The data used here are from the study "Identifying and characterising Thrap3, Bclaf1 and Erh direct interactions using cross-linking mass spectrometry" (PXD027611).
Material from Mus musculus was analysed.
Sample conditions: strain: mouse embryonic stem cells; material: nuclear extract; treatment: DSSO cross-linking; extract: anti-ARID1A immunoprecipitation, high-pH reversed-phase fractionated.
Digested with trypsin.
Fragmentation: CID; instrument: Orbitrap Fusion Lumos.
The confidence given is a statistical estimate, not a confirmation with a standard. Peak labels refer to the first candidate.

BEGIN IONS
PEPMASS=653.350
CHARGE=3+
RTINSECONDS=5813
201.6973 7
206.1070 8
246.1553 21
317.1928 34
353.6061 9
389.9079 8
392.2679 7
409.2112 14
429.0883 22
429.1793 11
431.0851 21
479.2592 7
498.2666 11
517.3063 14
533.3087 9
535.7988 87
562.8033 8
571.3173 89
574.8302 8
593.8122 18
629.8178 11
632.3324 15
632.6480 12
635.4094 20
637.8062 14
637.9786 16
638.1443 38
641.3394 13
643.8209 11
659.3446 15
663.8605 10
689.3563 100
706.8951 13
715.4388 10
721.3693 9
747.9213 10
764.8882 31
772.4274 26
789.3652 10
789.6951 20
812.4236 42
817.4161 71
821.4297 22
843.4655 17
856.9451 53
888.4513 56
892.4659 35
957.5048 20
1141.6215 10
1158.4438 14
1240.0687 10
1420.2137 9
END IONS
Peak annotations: y2 +AR at 246.1553, y3 +A at 317.1928, y5 +SL at 517.3063, y6 +D at 632.3324, y7 +G at 689.3563, y8 +Q at 817.4161, y8++ at 409.2112, y9 +A at 888.4513, y12++ +ANL at 593.8122, y14++ +LL at 706.8951, b6 at 659.3446, b7 +L at 772.4274, b8 +A at 843.4655, b9 +N at 957.5048, b11 +LA at 1141.6215, y15-NH3++ at 747.9213, b4-H2O at 429.1793
Candidate: EM(ox)AVVLLANLAQGDSLAAR
Posterior probability: 99%
Other possibilities: -
Theoretical neutral mass: 1957.0303 Da
Backbone bonds with an ion: 12 of 18
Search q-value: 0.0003
From protein: AT-rich interactive domain-containing protein 1A (Arid1a, A2BH40)
Residues: 2163-2181
Taxon: Mus musculus
Order taken from the database: E1-V5, S15-L16, A18-R19